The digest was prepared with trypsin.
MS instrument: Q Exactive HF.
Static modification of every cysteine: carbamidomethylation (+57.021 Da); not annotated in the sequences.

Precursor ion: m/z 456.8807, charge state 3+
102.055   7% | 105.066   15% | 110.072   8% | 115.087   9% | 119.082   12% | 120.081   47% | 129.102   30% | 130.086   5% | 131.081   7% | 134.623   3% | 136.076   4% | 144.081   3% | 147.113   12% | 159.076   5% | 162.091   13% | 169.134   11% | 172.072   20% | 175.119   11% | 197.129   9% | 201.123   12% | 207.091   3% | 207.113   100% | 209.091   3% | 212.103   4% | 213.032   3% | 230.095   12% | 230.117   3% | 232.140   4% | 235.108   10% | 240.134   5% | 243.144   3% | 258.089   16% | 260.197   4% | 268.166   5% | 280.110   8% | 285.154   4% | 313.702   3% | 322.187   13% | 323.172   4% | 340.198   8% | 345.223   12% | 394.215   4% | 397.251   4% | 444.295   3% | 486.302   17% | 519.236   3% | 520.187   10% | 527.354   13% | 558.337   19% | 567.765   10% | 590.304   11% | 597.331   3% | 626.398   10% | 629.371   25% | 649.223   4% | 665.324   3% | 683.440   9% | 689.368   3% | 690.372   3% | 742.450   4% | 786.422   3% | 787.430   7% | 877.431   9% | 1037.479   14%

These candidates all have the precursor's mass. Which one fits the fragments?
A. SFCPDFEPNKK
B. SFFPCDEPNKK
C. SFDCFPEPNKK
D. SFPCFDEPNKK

Answer: D, SFPCFDEPNKK. Matching the b and y ions to the spectrum gives 5 for A, 4 for B, 4 for C and 7 for D.

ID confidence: 99%
Matched peaks: imm(E) at 102.055, imm(F) at 120.081, y1-H2O at 129.102, y1-NH3 at 130.086, y1 at 147.113, a2 at 207.113, b2 at 235.108, int PNK at 340.198, y4 at 486.302, y8++ at 519.236, int PCFD at 520.187, y9++ at 567.765, y5-H2O at 597.331, int PCFDE at 649.223, y7 at 877.431, y8 at 1037.479